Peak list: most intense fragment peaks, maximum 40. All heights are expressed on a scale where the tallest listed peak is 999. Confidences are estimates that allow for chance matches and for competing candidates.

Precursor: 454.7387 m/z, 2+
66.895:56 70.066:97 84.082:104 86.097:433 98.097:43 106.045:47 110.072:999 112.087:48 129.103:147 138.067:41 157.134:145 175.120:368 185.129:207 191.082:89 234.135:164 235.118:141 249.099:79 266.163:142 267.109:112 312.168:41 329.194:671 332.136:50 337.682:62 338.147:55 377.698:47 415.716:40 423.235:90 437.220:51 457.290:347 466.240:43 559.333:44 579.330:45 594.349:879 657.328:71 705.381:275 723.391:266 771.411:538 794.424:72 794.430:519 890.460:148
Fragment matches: y1 (175.120) | y4 (559.333) | y5 2+ (337.682) | y6 (771.411) | b2 (235.118) | y5-NH3 (657.328) | y6-NH3 2+ (377.698) | b3-H2O (332.136) | imm(P) (70.066) | imm(H) (110.072) | imm(R-NH3) (112.087)
Rank 1: HPDEVRR
Conf.: 0.98
Chemical formula: C37H61N15O12; Calculated mass: 907.4624 Da; Error: +0.5 ppm; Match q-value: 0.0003; From protein: Daunorubicin/doxorubicin resistance ATP-binding protein DrrA (drrA5, A0ABY3YZU4); Stretches of unproven order: E4-R6

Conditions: The material is from Streptomyces rimosus subsp. rimosus. Conditions of this sample: material: cells. The digestion used trypsin. Mass spectrometer: Q Exactive HF. Fragment peaks have been charge-reduced to 1+ wherever their charge could be determined.